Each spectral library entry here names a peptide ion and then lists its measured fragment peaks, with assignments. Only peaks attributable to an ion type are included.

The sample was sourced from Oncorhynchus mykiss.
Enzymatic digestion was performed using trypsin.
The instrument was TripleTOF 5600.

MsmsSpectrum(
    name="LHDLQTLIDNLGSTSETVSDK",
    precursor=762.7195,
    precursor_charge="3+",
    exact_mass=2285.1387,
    ms2=[(223.157, 305, "a2+"), (251.154, 430, "b2+"), (262.135, 177, "y2+"), (349.172, 181, "y3+"), (366.183, 381, "b3+"), (479.265, 151, "b4+"), (607.309, 177, "b5+"), (678.325, 126, "y6+"), (708.368, 390, "b6+"), (821.451, 389, "b7+"), (866.412, 208, "y8+"), (934.527, 169, "b8+"), (1010.462, 999, "y10+"), (1018.518, 122, "y19++")]
)
Est. probability: 99%

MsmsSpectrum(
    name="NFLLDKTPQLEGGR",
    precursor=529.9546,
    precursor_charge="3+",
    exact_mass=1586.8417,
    ms2=[(227.175, 36, "int(LL)"), (234.124, 340, "a2+"), (244.128, 152, "int(DK)"), (262.117, 208, "b2+"), (271.153, 49, "y3-H2O+"), (289.164, 134, "y3+"), (357.210, 56, "b6-H2O++"), (378.711, 60, "y7++"), (418.206, 97, "y4+"), (458.267, 60, "int(LDKT)"), (550.788, 60, "y10++"), (607.339, 96, "y11++"), (659.353, 84, "y6+"), (663.879, 141, "y12++"), (756.403, 999, "y7+"), (832.461, 48, "b7+"), (857.463, 149, "y8+"), (912.489, 96, "b8-NH3+"), (985.562, 84, "y9+"), (1100.567, 72, "y10+")]
)
Est. probability: 99%

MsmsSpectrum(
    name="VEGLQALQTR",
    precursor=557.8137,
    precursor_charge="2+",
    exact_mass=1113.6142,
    ms2=[(201.124, 321, "a2+"), (229.118, 291, "b2+"), (259.143, 23, "y2-NH3+"), (276.168, 51, "y2+"), (286.142, 211, "b3+"), (299.171, 42, "int(GLQ)"), (313.184, 25, "int(LQA)"), (387.198, 26, "y3-NH3+"), (399.224, 49, "b4+"), (404.225, 102, "y3+"), (517.306, 199, "y4+"), (588.346, 467, "y5+"), (698.397, 32, "y6-H2O+"), (699.378, 144, "y6-NH3+"), (716.401, 699, "y6+"), (829.489, 109, "y7+"), (869.484, 35, "y8-NH3+"), (886.506, 999, "y8+"), (1015.554, 197, "y9+")]
)
Est. probability: 99%

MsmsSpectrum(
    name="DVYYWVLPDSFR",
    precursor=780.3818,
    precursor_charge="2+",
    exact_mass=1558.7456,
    ms2=[(213.088, 69, "int(PD)"), (215.104, 211, "b2+"), (286.155, 52, "int(WV)"), (378.163, 539, "b3+"), (409.214, 454, "y3+"), (449.217, 140, "int(YWV)"), (524.252, 92, "y4+"), (541.227, 197, "b4+"), (621.302, 999, "y5+"), (709.300, 69, "b5-H2O+"), (717.347, 103, "y6-NH3+"), (727.298, 122, "b5+"), (734.380, 939, "y6+"), (826.375, 141, "b6+"), (833.452, 972, "y7+"), (1019.531, 991, "y8+"), (1182.599, 403, "y9+")]
)
Est. probability: 99%